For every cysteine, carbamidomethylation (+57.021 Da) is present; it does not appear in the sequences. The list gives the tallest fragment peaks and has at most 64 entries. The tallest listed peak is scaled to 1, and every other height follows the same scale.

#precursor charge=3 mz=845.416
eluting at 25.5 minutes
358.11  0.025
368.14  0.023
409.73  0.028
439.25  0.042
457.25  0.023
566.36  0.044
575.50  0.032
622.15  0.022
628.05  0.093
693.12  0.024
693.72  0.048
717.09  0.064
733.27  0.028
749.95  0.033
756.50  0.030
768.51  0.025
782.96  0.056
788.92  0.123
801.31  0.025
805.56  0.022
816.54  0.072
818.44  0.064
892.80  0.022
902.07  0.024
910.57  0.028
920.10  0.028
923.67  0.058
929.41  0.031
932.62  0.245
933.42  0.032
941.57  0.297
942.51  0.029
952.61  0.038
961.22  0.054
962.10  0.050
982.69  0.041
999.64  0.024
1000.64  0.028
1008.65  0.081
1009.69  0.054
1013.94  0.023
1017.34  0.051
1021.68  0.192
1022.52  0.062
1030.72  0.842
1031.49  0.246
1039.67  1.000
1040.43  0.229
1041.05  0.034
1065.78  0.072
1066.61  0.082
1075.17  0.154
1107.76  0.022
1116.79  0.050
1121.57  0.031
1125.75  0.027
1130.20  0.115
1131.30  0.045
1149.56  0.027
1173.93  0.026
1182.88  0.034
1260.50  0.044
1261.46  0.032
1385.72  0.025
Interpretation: AVNTAPVPGQTPHDESDRRTETR (99%)
Modified residues: none; Formula: C103H168N36O39; Cleavages seen: 9 of 22; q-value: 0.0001; Protein: Synaptotagmin-7 (Syt7, Q9R0N7); Observed mass: 2533.226 Da
Peak labels: 439.25 b5-H2O | 457.25 b5 | 628.05 y16(3+) | 749.95 y12(2+) | 788.92 y21(3+) | 818.44 y6 | 932.62 y16-H2O(2+) | 941.57 y16(2+) | 1030.72 y18-H2O(2+) | 1039.67 y18(2+) | 1075.17 y19(2+) | 1125.75 y20(2+) | 1130.20 b21(2+) | 1149.56 y9 | 1385.72 b14

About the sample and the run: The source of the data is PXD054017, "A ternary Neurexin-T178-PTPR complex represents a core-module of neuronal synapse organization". Species in the dataset: Mus musculus and Rattus norvegicus. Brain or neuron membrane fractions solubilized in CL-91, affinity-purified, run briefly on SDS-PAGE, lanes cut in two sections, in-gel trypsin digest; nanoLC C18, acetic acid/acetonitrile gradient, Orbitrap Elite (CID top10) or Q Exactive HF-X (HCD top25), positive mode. Conditions of this sample: material: brain membrane fraction; genotype: NRX3 knockout; treatment: affinity purification with anti-NRX3; method: Orbitrap Elite, CID top10. Cleaved with trypsin. Fragmentation was done with CID. Fragments were measured at unit resolution, so match them within 0.5 m/z.